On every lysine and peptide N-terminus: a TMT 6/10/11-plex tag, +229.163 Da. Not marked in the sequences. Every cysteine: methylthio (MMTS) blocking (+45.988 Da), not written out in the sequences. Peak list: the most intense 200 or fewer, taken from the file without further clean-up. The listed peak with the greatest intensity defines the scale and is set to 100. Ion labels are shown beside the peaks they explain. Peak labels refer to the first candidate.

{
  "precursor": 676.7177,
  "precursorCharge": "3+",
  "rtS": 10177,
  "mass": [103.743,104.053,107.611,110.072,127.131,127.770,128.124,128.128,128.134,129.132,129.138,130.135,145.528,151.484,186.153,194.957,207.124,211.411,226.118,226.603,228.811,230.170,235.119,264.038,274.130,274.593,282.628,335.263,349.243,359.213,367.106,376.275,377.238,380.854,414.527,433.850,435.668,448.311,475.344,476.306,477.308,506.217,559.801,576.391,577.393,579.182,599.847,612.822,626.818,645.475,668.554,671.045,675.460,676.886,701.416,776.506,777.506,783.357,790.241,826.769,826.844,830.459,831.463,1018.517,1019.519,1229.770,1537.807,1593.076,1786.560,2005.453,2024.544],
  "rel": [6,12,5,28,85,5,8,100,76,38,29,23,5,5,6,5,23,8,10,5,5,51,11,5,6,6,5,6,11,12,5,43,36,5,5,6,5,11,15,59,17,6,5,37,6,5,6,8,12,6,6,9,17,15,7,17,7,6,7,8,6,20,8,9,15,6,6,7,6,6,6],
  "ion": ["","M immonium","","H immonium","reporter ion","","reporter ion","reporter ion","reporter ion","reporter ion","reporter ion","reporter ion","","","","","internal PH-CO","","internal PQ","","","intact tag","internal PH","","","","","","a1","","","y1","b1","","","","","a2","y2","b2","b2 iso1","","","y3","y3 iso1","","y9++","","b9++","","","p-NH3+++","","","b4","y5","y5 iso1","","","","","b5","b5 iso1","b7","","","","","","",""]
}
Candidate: FVPQEMGPHTVTVK (very high, 99%)
Calculated mass: 2027.1280 Da
Mass error: +1.6 ppm
Intensity explained: 76%
Bond coverage: 9 of 13
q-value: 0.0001
Protein match: Filamin C (FLNC, A0A5F9DNN5)
Protein positions: 2181-2194

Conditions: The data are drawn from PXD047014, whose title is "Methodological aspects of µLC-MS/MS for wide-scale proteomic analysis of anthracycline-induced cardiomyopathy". The sample analysed here came from Oryctolagus cuniculus. The sample: strain: New Zealand White; material: left ventricular myocardium; tmt channels: daunorubicin-treated and saline control, 3 animals each. Peptides were produced with trypsin as the protease. Instrument used: Q Exactive. Fragmentation used: HCD.